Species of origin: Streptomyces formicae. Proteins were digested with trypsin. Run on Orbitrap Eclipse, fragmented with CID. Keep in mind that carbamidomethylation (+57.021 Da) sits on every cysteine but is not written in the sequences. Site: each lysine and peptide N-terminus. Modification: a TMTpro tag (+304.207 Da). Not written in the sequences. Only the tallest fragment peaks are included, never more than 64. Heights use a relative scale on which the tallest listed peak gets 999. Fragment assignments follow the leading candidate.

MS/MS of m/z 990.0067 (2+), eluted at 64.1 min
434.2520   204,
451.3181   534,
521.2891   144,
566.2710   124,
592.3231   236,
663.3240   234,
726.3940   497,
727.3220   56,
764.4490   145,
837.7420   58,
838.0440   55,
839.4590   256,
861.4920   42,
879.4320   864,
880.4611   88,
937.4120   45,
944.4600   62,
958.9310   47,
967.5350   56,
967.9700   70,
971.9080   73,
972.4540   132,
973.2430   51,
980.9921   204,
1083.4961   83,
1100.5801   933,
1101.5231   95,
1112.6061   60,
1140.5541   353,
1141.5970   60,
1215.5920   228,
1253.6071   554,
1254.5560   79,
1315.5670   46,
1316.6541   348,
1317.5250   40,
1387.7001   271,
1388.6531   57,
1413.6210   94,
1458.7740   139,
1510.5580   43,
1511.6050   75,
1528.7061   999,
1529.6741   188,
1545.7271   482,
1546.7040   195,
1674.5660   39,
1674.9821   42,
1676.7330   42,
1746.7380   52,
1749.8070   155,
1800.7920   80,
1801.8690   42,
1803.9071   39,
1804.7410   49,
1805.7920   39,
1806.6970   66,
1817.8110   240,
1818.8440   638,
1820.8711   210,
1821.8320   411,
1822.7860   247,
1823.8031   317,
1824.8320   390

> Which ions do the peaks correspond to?
b(1)	434.25
y(1)	451.32
b(2)	521.29
b(3)	592.32
y(3)	726.39
y(4)	839.46
b(6)	879.43
prec-H2O²⁺	980.99
y(6)	1100.58
b(8)	1140.55
y(7)	1215.59
b(9)	1253.61
y(8)	1316.65
y(9)	1387.70
b(10)	1413.62
y(10)	1458.77
b(11)-NH3	1511.61
b(11)	1528.71
y(11)	1545.73

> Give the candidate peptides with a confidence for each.
ESAATDNFICDK [99%]

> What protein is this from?
Oligopeptide ABC transporter, periplasmic oligopeptide-binding protein OppA (KY5_5861c, A0A291QGP2), residues 493 to 504.

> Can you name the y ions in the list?
y1, y3, y4, y6, y7, y8, y9, y10 and y11.

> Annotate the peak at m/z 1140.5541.
Peak m/z 1140.5541 -> b(8): the first 8 residues (ESAATDNF), charge 1+.